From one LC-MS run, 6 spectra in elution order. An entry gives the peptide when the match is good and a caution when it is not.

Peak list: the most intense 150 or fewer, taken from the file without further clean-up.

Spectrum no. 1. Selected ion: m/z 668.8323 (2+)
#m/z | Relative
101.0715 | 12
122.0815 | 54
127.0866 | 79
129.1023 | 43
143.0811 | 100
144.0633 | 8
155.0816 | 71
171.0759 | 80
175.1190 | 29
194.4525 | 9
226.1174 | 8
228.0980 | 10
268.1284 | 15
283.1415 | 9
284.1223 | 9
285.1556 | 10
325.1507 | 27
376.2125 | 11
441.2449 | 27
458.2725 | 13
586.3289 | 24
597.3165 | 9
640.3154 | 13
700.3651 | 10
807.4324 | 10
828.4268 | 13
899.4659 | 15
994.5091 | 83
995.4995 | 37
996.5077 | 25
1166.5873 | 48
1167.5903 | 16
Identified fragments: 175.12: y1 +R | 458.27: y4 +P(ox)GL | 586.33: y6 +GA | 700.37: y7 +N | 828.43: y9 +GA | 899.47: y10 +A | 1166.59: y13 +PGP(ox) | 640.32: y14(2+) +P(ox) | 171.08: b2 +GP(ox) | 268.13: b3 +P | 325.15: b4 +G | 441.24: y4-17 | 995.50: y11-17 | 143.08: a2 | 127.09: internal-PG-28 | 155.08: internal-PG | 996.51: y11-17 13C | 1167.59: y13 13C
Likeliest peptide: GP(ox)PGP(ox)AGANGAP(ox)GLR
Estimated confidence: 0.30
Alternatives: GP(ox)P(ox)GPAGANGAP(ox)GLR (prob. 0.25); GPP(ox)GP(ox)AGANGAP(ox)GLR (prob. 0.15)
Neutral mass: 1335.650 Da

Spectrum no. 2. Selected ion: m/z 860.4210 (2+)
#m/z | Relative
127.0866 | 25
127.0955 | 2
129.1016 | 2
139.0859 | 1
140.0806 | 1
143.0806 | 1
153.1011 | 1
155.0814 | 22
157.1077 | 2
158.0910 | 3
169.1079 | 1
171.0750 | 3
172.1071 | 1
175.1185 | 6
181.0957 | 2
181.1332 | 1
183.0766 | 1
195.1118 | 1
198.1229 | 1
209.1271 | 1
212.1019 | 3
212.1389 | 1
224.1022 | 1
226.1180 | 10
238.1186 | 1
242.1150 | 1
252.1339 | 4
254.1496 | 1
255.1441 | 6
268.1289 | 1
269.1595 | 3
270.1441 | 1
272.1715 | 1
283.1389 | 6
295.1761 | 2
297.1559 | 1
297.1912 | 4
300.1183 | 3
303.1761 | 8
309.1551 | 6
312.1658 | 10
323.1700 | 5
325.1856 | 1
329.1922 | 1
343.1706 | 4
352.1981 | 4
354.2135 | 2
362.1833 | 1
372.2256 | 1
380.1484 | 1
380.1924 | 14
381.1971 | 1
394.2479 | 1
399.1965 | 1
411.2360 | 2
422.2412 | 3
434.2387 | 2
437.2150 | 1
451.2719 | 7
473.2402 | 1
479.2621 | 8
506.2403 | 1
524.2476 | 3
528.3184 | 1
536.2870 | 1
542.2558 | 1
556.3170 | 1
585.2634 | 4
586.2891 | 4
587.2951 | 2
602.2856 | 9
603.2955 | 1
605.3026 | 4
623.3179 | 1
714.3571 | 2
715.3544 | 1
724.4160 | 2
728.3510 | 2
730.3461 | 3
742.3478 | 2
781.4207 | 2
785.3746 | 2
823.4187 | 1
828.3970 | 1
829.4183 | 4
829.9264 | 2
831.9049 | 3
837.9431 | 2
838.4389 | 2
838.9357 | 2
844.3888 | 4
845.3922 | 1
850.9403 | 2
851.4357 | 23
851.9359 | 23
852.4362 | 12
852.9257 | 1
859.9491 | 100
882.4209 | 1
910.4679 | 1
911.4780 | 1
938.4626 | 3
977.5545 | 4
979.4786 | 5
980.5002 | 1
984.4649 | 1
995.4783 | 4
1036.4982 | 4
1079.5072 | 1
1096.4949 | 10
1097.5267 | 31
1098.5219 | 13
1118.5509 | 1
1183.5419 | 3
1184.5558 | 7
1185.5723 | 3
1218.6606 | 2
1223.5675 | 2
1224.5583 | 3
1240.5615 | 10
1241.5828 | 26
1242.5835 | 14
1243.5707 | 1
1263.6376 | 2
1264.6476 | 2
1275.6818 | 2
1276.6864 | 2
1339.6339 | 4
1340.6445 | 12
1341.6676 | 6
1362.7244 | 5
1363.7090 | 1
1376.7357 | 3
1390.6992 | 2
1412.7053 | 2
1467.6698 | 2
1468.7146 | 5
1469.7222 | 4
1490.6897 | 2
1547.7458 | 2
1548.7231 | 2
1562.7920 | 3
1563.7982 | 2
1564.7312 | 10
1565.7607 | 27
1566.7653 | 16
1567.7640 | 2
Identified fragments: 175.12: y1 +R | 303.18: y3 +AG | 602.29: y6 +P(ox)GE | 730.35: y8 +GA | 844.39: y9 +N | 1097.53: y12 +PGV | 1184.56: y13 +S | 1241.58: y14 +G | 1340.64: y15 +V | 1468.71: y17 +GA | 1565.76: y18 +P | 831.90: y19(2+) +P | 155.08: b2 +GP | 252.13: b3 +P | 309.16: b4 +G | 380.19: b5 +A | 479.26: b6 +V | 536.29: b7 +G | 623.32: b8 +S | 1118.55: b14 | 157.11: y1-18 | 158.09: y1-17 | 585.26: y6-17 | 1079.51: y12-18 | 1223.57: y14-18 | 1224.56: y14-17 | 1547.75: y18-18 | 1548.72: y18-17 | 362.18: b5-18 | 605.30: b8-18 | 127.09: a2 | 352.20: a5 | 143.08: internal-P(ox)G-28 | 171.08: internal-P(ox)G | 195.11: internal-PP | 224.10: internal-GSP-18 | 226.12: internal-PGA | 242.12: internal-GSP | 254.15: internal-PGV | 300.12: internal-P(ox)GE | 323.17: internal-PPGA | 325.19: internal-PGAV | 422.24: internal-PPGAV | 381.20: b5 13C | 845.39: y9 13C | 1098.52: y12 13C | 1242.58: y14 13C | 1469.72: y17 13C | 1566.77: y18 13C | 1567.76: y18 13C2
Likeliest peptide: GPPGAVGSPGVNGAP(ox)GEAGR
Estimated confidence: 0.70
Neutral mass: 1718.827 Da

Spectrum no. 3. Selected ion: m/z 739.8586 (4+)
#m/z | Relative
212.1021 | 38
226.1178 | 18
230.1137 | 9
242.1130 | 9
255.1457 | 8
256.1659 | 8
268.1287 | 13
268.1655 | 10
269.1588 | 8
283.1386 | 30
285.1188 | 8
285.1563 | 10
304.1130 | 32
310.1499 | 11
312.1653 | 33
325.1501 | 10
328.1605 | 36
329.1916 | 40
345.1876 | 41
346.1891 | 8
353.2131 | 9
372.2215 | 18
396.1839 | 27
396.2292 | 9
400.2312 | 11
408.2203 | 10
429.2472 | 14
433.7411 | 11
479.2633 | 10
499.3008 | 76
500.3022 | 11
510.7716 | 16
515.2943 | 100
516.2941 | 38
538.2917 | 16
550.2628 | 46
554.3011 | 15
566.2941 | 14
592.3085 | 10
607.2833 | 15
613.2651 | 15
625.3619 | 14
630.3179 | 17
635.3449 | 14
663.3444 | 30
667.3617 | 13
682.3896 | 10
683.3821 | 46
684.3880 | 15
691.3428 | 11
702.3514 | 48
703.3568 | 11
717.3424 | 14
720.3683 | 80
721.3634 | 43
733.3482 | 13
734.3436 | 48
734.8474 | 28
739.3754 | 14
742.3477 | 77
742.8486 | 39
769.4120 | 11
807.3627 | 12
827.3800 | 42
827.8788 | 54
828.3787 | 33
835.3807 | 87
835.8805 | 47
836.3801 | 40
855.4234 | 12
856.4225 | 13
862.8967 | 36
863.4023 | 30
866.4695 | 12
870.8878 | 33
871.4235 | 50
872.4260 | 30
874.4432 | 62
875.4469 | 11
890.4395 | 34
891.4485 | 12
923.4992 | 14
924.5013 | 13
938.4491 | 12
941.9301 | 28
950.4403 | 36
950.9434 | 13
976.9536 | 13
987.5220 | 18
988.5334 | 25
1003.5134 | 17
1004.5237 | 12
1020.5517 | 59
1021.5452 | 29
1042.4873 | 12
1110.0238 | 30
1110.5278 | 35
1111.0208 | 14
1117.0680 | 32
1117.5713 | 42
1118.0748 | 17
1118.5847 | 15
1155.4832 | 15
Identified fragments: 345.19: y3 +P(ox)GR | 515.29: y5 +GL | 630.32: y6 +D | 717.34: y7 +S | 871.42: y9 +PG | 1042.49: y11 +GN | 734.34: y15(2+) | 827.38: y17(2+) +GE | 862.90: y18(2+) +A | 941.93: y20(2+) +GT | 268.13: b3 +GPP(ox) | 325.15: b4 +G | 550.26: b6 +PQ | 607.28: b7 +G | 720.37: b8 +L | 890.44: b10 +P(ox)G | 1003.51: b11 +L | 328.16: y3-17 | 1110.02: y24-18(2+) | 702.35: b8-18 | 212.10: internal-AGT-18 | 230.11: internal-AGT | 242.11: internal-PGS | 283.14: internal-GPQ | 396.18: internal-P(ox)GPQ | 566.29: internal-P(ox)GPQGL | 346.19: y3 13C | 516.29: y5 13C | 703.36: b8-18 13C | 734.85: y15(2+) 13C | 827.88: y17(2+) 13C | 828.38: y17(2+) 13C2 | 863.40: y18(2+) 13C | 872.43: y9 13C | 891.45: b10 13C | 1004.52: b11 13C | 1110.53: y24-18(2+) 13C | 1111.02: y24-18(2+) 13C2
Likeliest peptide: GPP(ox)GPQGLP(ox)GLAGTAGEPGRDGNPGSDGLP(ox)GR
Estimated confidence: 0.65
Neutral mass: 2955.405 Da

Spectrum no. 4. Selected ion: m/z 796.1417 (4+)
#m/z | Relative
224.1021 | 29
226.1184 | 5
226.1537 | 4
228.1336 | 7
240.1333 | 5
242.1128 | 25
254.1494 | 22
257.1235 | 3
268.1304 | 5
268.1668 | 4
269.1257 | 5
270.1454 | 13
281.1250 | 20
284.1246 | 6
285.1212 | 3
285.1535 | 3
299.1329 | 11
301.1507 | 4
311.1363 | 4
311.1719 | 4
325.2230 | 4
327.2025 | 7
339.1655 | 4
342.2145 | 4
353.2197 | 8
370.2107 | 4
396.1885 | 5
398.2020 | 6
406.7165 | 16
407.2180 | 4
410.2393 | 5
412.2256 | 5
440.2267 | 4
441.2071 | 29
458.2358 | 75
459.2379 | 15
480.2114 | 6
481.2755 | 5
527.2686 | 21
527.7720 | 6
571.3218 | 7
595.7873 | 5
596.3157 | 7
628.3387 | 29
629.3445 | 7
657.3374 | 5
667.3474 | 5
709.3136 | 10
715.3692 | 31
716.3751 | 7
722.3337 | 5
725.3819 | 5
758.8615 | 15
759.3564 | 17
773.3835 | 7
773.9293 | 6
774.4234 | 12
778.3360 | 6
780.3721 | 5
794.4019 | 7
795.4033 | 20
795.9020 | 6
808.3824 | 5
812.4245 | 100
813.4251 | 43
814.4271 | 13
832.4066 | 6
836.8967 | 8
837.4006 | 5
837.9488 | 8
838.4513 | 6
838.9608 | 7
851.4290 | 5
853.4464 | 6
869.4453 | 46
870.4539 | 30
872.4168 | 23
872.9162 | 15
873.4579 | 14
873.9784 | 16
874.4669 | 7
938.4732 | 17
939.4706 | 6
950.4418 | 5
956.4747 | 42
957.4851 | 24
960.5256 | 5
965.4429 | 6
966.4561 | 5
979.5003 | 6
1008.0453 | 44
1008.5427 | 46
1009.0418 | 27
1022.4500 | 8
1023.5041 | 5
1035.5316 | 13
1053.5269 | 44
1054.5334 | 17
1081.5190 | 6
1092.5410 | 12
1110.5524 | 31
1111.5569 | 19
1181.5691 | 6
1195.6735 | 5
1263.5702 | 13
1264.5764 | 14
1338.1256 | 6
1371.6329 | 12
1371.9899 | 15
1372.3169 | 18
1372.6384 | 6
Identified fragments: 458.24: y4 | 571.32: y5 +L | 628.34: y6 +G | 715.37: y7 +S | 812.42: y8 +P | 406.72: y8(2+) | 869.45: y9 +G | 956.47: y10 +S | 1053.53: y11 +P | 527.27: y11(2+) | 1110.55: y12 +G | 1181.57: y13 +A | 242.11: b3 +GPS | 299.13: b4 +G | 396.19: b5 +P | 778.34: b9 | 1263.57: b14 | 709.31: b16(2+) +PG | 758.86: b17(2+) +V | 808.38: b18(2+) +V | 836.90: b19(2+) +G | 872.42: b20(2+) +A | 440.23: y4-18 | 441.21: y4-17 | 794.40: y8-18 | 398.20: y8-17(2+) | 851.43: y9-18 | 938.47: y10-18 | 1035.53: y11-18 | 1092.54: y12-18 | 224.10: b3-18 | 281.13: b4-18 | 226.12: internal-AGP | 228.13: internal-VGA | 254.15: internal-PGV | 268.13: internal-GPP(ox) | 268.17: internal-GLP | 284.12: internal-GEP | 285.15: internal-GAVG | 327.20: internal-VVGA | 339.17: internal-PSGP | 353.22: internal-PGVV | 410.24: internal-PGVVG | 480.21: internal-PP(ox)GPD | 481.28: internal-PGVVGA | 407.22: y8(2+) 13C | 459.24: y4 13C | 527.77: y11(2+) 13C | 629.34: y6 13C | 716.38: y7 13C | 759.36: b17(2+) 13C | 813.43: y8 13C | 814.43: y8 13C2 | 837.40: b19(2+) 13C | 870.45: y9 13C | 872.92: b20(2+) 13C | 939.47: y10-18 13C | 957.49: y10 13C | 1054.53: y11 13C | 1111.56: y12 13C | 1264.58: b14 13C
Likeliest peptide: GPSGPP(ox)GPDGNKGEPGVVGAVGTAGPSGPSGLPGER
Estimated confidence: 0.65
Neutral mass: 3180.538 Da

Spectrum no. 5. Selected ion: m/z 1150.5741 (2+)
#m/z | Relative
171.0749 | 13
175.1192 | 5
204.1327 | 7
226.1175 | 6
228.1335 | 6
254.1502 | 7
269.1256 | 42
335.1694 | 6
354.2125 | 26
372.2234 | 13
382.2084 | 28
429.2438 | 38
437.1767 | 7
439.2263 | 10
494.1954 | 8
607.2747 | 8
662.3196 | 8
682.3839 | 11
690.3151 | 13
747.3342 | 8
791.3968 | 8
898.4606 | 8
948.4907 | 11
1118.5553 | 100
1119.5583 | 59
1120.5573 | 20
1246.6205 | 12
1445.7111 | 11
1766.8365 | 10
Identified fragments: 204.13: y2 +GK | 372.22: y4 +PA | 429.24: y5 +G | 948.49: y10 | 1118.56: y12 +P(ox)G | 1246.62: y14 +GA | 1445.71: y17 +GAA | 354.21: y4-18 | 171.07: internal-P(ox)G | 226.12: internal-GPA | 228.13: internal-NI | 254.15: internal-GPV | 269.13: internal-PGN | 382.21: internal-PGNI | 439.23: internal-PGNIG | 1119.56: y12 13C | 1120.56: y12 13C2
Likeliest peptide: GYPGNIGPVGAAGAP(ox)GP(ox)HGP(ox)VGPAGK
Estimated confidence: 0.20
Alternatives: GYPGNIGPVGAAGAP(ox)GP(ox)H(ox)GPVGPAGK (prob. 0.15)
Neutral mass: 2299.134 Da

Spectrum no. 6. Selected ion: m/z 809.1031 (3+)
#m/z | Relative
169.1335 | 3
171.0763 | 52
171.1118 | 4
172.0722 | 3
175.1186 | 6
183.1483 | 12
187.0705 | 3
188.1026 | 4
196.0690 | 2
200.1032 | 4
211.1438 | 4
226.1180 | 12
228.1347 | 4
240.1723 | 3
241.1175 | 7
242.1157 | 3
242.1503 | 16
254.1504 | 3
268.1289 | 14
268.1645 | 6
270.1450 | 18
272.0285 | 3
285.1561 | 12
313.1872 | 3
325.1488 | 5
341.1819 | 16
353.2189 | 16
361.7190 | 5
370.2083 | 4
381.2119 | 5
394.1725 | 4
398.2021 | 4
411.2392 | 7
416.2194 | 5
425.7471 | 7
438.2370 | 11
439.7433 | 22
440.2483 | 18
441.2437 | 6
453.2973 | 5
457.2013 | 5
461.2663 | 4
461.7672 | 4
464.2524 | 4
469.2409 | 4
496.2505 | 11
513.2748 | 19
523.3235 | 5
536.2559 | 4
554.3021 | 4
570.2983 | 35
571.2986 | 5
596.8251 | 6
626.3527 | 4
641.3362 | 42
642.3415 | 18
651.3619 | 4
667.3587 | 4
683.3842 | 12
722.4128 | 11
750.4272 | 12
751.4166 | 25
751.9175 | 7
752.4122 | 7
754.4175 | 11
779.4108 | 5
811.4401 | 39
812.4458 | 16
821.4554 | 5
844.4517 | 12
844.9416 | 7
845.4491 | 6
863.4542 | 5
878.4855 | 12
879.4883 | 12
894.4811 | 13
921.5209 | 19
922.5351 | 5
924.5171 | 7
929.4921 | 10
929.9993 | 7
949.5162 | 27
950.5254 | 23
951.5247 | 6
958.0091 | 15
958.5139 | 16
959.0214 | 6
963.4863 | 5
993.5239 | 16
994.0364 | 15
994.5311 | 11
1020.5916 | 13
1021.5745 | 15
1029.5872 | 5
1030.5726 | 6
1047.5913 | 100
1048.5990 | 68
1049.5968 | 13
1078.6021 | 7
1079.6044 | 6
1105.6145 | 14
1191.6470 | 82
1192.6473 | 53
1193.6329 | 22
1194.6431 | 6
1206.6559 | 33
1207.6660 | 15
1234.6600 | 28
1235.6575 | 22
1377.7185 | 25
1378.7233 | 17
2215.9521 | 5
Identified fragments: 175.12: y1 +R | 416.22: y4 +P(ox)GA | 570.30: y6 +GP | 641.34: y7 +A | 754.42: y8 +I | 811.44: y9 +G | 924.52: y10 +L | 1021.57: y11 +P | 1078.60: y12 +G | 187.07: b2 +GE | 513.27: b5 +RGL | 667.36: b7 +PG | 894.48: b10 +VAG | 200.10: y4-17(2+) | 496.25: b5-17 | 226.12: internal-AGP | 228.13: internal-GVA | 242.15: internal-GIA | 254.15: internal-PGV | 268.13: internal-GPP(ox) | 268.16: internal-GLP | 285.16: internal-GVAG | 325.15: internal-GPP(ox)G | 571.30: y6 13C | 642.34: y7 13C | 812.45: y9 13C | 1079.60: y12 13C
Likeliest peptide: GERGLPGVAGAVGEPGPLGIAGPP(ox)GAR
Estimated confidence: 0.70
Neutral mass: 2424.287 Da

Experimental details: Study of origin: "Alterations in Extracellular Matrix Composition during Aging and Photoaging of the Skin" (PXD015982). The material is from Homo sapiens. Digestion of the proteins employed trypsin. The instrument used was LTQ Orbitrap Velos.